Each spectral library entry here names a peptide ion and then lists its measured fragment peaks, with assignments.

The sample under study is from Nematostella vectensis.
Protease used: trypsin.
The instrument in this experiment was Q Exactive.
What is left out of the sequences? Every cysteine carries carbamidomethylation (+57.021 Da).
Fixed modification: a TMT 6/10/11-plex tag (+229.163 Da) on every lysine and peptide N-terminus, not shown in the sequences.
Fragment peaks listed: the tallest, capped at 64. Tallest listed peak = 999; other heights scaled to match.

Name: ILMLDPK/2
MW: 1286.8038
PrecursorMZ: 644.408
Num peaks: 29
110.071 14
158.135 14
175.118 17
176.159 49
188.159 25
230.169 383 cleaved tag
248.179 12
315.201 15
315.257 137 a1
316.198 50
342.268 12
343.252 220 b1
376.274 72 y1
428.342 20 a2
456.336 156 b2
472.323 18
473.326 999 y2
559.380 13 a3
587.376 118 b3
588.351 38 y3
700.458 64 b4
701.434 24 y4
743.500 15
815.485 447 b5
832.474 30 y5
945.558 62 y6
1058.642 18
1129.676 36
1130.674 108
Match confidence: almost certain

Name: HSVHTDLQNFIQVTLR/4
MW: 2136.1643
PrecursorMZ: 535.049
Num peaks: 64
101.071 117 imm. Q
103.054 37
110.071 143 imm. H
120.081 999 imm. F
156.113 19
158.092 49 y1-NH3
175.119 233 y1
182.128 32
187.144 54 internal TL-CO
200.139 40 internal QV-CO
215.139 38 internal TL
226.082 30
228.134 28 internal QV
230.170 64 cleaved tag
234.123 21
242.149 58 internal LQ
243.108 37 internal QN
271.176 51 y2-NH3
288.202 45 y2
311.171 30 internal QVT-H2O
312.154 24
329.181 21 internal QVT
343.253 21
344.213 23
354.140 21 internal HTD
367.228 37 b1
372.223 50 y3-NH3
376.274 26
389.250 133 y3
431.721 20
443.281 25
454.261 31 b2
488.318 181 y4
509.785 27
525.333 24 a3
553.328 116 b3
581.339 20
590.348 21
598.366 145 y5-H2O
599.349 103 y5-NH3
616.376 583 y5
622.321 37 b9-H2O 2+
662.392 58 a4
690.387 161 b4
729.460 160 y6
773.424 25 b5-H2O
791.434 80 b5
888.451 117 b6-H2O
906.462 812 b6
973.544 30 y8-NH3
991.550 102 a7
1001.535 45 b7-H2O
1019.546 309 b7
1036.572 165
1119.610 71 a8
1129.593 59 b8-H2O
1147.603 368 b8
1216.625 57
1233.649 70 a9
1244.624 85 b9-NH3
1261.646 371 b9
1363.696 21
1380.718 25 a10
1408.716 73 b10
Match confidence: almost certain

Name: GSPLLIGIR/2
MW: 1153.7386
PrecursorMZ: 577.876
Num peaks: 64
110.071 24
112.087 39 imm. R-NH3
115.086 31
116.070 37
136.075 14
143.118 86 internal IG-CO
156.113 27
158.092 125 y1-NH3
171.112 64 internal IG
175.118 469 y1
176.159 27
183.149 14 internal PL-CO
188.158 41
199.180 12 internal LL-CO
211.143 38 internal PL
215.113 13
222.143 30
227.175 11 internal LL
230.169 191 cleaved tag
236.141 27
259.196 26 a1
271.175 57 y2-NH3
284.195 23 internal LIG
287.190 77 b1
328.196 111 y3-NH3
345.223 57 y3
349.225 35
374.222 161 b2
405.766 14
409.274 15
411.259 14 internal SPLL
434.277 15
437.310 11 internal PLLI
441.283 44 y4-NH3
458.307 44 y4
512.319 12
522.304 12
540.312 18
546.873 11
568.869 70 precursor-H2O 2+
571.391 28 y5
584.358 374 b4
641.373 13
647.446 43
653.397 22
669.447 98 a5
684.473 15 y6
697.441 467 b5
754.458 13
764.503 10 y7-NH3
781.525 170 y7
810.524 129 b6
867.546 267 b7
925.578 120
952.636 22
967.600 21
979.590 72
996.615 348
997.613 999
997.700 11
1025.609 14
1107.726 12
1111.720 65
1124.731 46
Match confidence: almost certain

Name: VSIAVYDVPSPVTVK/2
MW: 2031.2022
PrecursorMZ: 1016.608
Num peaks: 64
110.071 65
120.081 222
136.075 119 imm. Y
140.047 63
158.136 39
165.102 72
167.081 41 internal PS-H2O
175.119 81
176.159 161
185.092 47 internal PS
188.159 80
197.128 46 internal VP
230.170 999 cleaved tag
248.180 113
280.165 54
301.243 218 a1
329.238 348 b1
362.204 65
376.275 629 y1
378.164 43 internal VYD
381.212 52 internal VPSP
390.200 169
414.293 41
416.270 343 b2
447.313 41
461.236 63
464.252 38
475.343 175 y2
501.359 111 a3
511.343 73 b3-H2O
529.354 270 b3
560.305 74
563.323 37
572.398 48 a4
576.390 300 y3
600.391 601 b4
671.463 59 a5
674.349 87
689.416 45
699.458 416 b5
772.510 329 y5
773.426 42
799.464 51
802.405 74
816.464 55
859.544 56 y6
862.522 114 b6
933.458 105
956.595 745 y7
977.548 822 b7
1007.616 48
1048.623 52 a8
1055.665 241 y8
1076.617 391 b8
1100.586 137
1170.694 84 y9
1260.706 46 b10
1333.753 152 y10
1432.823 87 y11
1473.724 49
1503.860 95 y12
1703.970 49 y14
1875.117 100
1875.930 43
Match confidence: almost certain

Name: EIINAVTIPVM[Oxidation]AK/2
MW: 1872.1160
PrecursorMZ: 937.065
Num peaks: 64
101.071 35
110.071 167
112.087 34
120.081 78
133.043 39
136.075 94
138.055 101
140.047 121
145.049 67
158.136 37
163.060 66
168.065 65
169.133 55
175.119 111
176.159 122
186.076 39
188.159 116
204.086 66
229.166 33
230.170 723 cleaved tag
248.180 138
273.212 47
301.243 35
331.217 120 a1
343.253 36
344.212 37
359.212 470 b1
376.275 278 y1
433.296 29
444.301 108 a2
447.312 100 y2
472.296 369 b2
473.329 48
530.348 135 y3-CH4SO
557.384 49 a3
569.343 30
585.380 208 b3
594.350 35 y3
633.413 29
699.422 205 b4
726.469 584 y5-CH4SO
742.465 40 a5
770.458 255 b5
790.466 165 y5
796.412 36
824.410 50
839.550 47 y6-CH4SO
869.526 229 b6
905.479 46
926.543 35
929.052 32
940.596 100 y7-CH4SO
952.564 93 b7-H2O
970.573 186 b7
1039.662 53 y8-CH4SO
1056.670 30
1065.648 119 b8-H2O
1083.658 61 b8
1218.735 85
1224.742 48 y10-CH4SO
1517.834 45
1651.979 41
1792.113 38
1810.123 999
Match confidence: almost certain

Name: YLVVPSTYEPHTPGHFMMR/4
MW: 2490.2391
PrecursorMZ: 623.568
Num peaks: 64
101.071 41
104.053 81 imm. M
110.071 213 imm. H
115.087 85
120.081 40 imm. F
136.075 162 imm. Y
139.086 37
157.097 105 internal PS-CO
166.061 58
175.118 208 y1
176.159 45
185.092 94 internal PS
198.123 39
207.124 69 internal PH-CO
226.118 151
230.170 190 cleaved tag
235.118 409 internal PH
237.123 75 internal TY-CO
239.113 59 internal HT
265.117 49 internal TY
268.128 137 internal PST-H2O
286.139 55 internal PST
293.112 49 internal YE
334.139 41
336.166 74 internal PHT
365.238 41 a1
367.228 88
376.275 51
393.232 264 b1
438.265 205
458.308 43
478.321 81 a2
506.316 785 b2
523.354 126
529.344 138
551.349 234
577.390 93 a3
578.244 49 internal PSTYE
584.267 74 y4
605.384 999 b3
628.412 115
682.389 85
704.453 298 b4
721.326 40 y5
759.452 114
778.347 41 y6
784.358 36
796.431 110
812.357 39
865.451 65
875.399 492 y7
883.464 67
887.510 42
958.436 78 y8-H2O
976.446 160 y8
984.568 84
1095.494 83 y9-H2O
1113.505 57 y9
1192.548 101 y10-H2O
1196.728 74
1210.557 327 y10
1245.816 201
1307.762 47
1787.796 35 y15
Match confidence: almost certain